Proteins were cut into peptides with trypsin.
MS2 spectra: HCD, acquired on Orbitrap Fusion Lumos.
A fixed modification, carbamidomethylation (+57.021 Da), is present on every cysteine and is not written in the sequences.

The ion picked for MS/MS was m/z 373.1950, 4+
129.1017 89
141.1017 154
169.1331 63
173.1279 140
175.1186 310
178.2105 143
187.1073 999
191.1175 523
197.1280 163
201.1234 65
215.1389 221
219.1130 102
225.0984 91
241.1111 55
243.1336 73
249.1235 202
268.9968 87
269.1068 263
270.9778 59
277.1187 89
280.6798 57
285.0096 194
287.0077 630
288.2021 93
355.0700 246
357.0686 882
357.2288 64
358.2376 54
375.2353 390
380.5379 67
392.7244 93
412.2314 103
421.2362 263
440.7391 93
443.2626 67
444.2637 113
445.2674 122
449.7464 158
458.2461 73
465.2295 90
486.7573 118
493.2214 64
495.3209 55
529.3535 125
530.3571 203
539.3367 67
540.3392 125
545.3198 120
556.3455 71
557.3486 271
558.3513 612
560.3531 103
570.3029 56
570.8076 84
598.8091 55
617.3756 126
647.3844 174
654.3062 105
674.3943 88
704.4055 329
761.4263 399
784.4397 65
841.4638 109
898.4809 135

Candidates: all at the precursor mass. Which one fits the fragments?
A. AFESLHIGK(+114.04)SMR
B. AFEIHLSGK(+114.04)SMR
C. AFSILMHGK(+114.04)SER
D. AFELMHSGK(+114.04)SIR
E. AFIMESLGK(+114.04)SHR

The answer is D. Matched b and y ion counts: 2 for A, 2 for B, 2 for C, 9 for D and 4 for E.

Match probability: 99%
Peak assignments: 175.1186 is y1, 191.1175 is a2, 219.1130 is b2, 288.2021 is y2, 357.2288 is y3-18, 375.2353 is y3, 440.7391 is y7-18^2+, 443.2626 is int K(+114.04)SI, 449.7464 is y7^2+, 617.3756 is y4, 674.3943 is y5, 761.4263 is y6, 898.4809 is y7